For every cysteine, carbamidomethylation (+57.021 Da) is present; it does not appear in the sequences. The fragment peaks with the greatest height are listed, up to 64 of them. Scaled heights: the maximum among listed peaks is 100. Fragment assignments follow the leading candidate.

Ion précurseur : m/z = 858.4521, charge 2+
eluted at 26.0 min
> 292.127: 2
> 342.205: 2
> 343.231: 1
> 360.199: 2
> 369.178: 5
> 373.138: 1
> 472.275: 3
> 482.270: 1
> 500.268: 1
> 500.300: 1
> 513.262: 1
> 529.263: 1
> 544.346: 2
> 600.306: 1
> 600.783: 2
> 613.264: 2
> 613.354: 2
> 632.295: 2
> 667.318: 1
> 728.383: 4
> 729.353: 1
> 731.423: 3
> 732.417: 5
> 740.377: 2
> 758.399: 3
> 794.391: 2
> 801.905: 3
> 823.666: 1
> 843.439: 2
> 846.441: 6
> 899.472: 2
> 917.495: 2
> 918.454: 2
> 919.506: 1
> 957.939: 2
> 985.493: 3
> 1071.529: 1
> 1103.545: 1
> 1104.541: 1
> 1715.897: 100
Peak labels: 342.21 [int. LLD], 369.18 [b4-H2O], 373.14 [int. DAAN[+0.9840]], 472.28 [a5], 482.27 [b5-H2O], 500.27 [b5], 600.31 [y12-NH3 2+], 613.35 [b6], 728.38 [b7], 731.42 [y7], 758.40 [y15 2+], 801.91 [y16 2+], 846.44 [y8], 899.47 [y9-H2O], 917.50 [y9], 985.49 [b10], 1103.55 [y11], 1715.90 [precursor]
Rank 1: LSGELLDAAN[+0.9840]NRGSAVK
How sure: very likely, 95%
Modified residues: deamidation on N10; Formula: C71H122N22O27; Error: +2.7 ppm; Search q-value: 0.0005; Protein match: Small ribosomal subunit protein uS7 (rpsG, Q57CQ4); Position in protein: 120-136; Order not fixed by the main ion series: G3-L5, N11-K17

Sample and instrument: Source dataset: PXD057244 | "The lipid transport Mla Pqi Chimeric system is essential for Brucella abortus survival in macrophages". The specimen is from Brucella abortus. Sample details: material: cell lysate; extract: Strep-tag affinity pull-down of MpcA (MagStrep XT beads). Peptides were generated by digestion with trypsin. The peptides were measured on timsTOF Pro.